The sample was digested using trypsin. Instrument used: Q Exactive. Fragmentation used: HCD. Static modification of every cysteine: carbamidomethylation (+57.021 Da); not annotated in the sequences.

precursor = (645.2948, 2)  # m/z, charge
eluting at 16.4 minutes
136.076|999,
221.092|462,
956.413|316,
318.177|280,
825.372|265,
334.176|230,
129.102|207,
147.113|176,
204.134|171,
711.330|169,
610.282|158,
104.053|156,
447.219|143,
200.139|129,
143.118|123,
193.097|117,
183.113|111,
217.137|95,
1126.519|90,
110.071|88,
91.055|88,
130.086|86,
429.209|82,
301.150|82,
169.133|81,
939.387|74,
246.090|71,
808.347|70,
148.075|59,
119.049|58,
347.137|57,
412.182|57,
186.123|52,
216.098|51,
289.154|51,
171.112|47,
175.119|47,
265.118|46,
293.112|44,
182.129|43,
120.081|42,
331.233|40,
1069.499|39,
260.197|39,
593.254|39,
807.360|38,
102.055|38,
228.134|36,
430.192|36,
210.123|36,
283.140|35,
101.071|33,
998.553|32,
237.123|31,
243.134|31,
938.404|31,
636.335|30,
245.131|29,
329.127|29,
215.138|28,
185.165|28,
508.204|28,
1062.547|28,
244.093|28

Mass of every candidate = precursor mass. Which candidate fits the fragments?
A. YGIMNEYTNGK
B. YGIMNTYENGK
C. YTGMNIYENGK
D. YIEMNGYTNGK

B
Count the b and y ions that match: 10 for A, 12 for B, 7 for C and 4 for D.

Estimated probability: 0.99
Annotation:
m/z 102.055: Imm-E
m/z 104.053: Imm-M
m/z 129.102: y1-H2O
m/z 130.086: y1-NH3
m/z 136.076: Imm-Y
m/z 143.118: int(GI-CO)
m/z 147.113: y1
m/z 171.112: int(GI)
m/z 186.123: y2-H2O
m/z 193.097: a2
m/z 204.134: y2
m/z 216.098: int(NT)
m/z 217.137: int(IM-CO)
m/z 221.092: b2
m/z 237.123: int(TY-CO)
m/z 244.093: int(EN)
m/z 245.131: int(IM)
m/z 246.090: int(MN)
m/z 265.118: int(TY)
m/z 293.112: int(YE)
m/z 301.150: y3-NH3
m/z 318.177: y3
m/z 329.127: int(MNT-H2O)
m/z 334.176: b3
m/z 347.137: int(MNT)
m/z 429.209: y4-H2O
m/z 430.192: y4-NH3
m/z 447.219: y4
m/z 508.204: int(NTYE)
m/z 593.254: y5-NH3
m/z 610.282: y5
m/z 711.330: y6
m/z 807.360: y7-H2O
m/z 808.347: y7-NH3
m/z 825.372: y7
m/z 938.404: y8-H2O
m/z 939.387: y8-NH3
m/z 956.413: y8
m/z 1069.499: y9
m/z 1126.519: y10